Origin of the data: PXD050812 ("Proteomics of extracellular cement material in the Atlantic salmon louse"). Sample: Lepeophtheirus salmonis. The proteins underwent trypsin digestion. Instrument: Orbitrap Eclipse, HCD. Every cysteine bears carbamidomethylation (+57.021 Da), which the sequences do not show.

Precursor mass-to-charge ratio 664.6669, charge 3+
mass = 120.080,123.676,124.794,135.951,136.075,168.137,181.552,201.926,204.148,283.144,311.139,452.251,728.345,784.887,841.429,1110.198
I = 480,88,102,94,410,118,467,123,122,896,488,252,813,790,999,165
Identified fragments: 452.251: y4, 728.345: y12^2, 784.887: y13^2, 841.429: y14^2, 311.139: b2, 283.144: a2, 120.080: immonium F, 136.075: immonium Y
First choice: FYLIYTRPENQDSAFK [strong, 90%]
Share of listed intensity explained: 80%